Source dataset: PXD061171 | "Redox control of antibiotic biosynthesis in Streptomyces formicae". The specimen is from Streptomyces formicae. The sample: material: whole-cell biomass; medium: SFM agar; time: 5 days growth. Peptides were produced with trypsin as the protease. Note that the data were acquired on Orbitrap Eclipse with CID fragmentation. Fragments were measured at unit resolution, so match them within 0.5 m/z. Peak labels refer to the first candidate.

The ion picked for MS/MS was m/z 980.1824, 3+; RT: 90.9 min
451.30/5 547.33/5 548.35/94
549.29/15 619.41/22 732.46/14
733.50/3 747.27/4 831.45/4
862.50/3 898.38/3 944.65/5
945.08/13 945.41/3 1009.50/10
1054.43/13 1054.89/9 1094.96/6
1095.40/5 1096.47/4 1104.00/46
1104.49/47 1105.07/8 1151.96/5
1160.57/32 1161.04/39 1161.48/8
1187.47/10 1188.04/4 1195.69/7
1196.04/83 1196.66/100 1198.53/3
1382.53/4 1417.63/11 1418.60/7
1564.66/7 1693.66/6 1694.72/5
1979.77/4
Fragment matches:
451.30 → y1 +K[+304.2071]
548.35 → y2 +P
619.41 → y3 +A
732.46 → y4 +L
831.45 → y5 +V
747.27 → b4
862.50 → b5 +D
1009.50 → b6 +F
1417.63 → b10
1564.66 → b11 +F
1693.66 → b12 +E
898.38 → b13++ +T
1979.77 → b15 +GQ
1054.43 → b16++ +Q
1104.49 → b17++ +V
1161.04 → b18++ +L
1196.04 → b19++ +A
1094.96 → b17-H2O++
1187.47 → b19-H2O++ or b19-NH3++
549.29 → y2 iso1
733.50 → y4 iso1
1418.60 → b10 iso1
1694.72 → b12 iso1
Shortlist:
  [+304.2071]-LDDVDFSTGYFETGQQVLAPK[+304.2071] | 99%
Calculated mass: 2937.5257 Da
Share of listed intensity explained: 61%
Precursor neutral mass: 2937.525 Da
Order taken from the database: L1-V4, S7-Y10, G14-Q15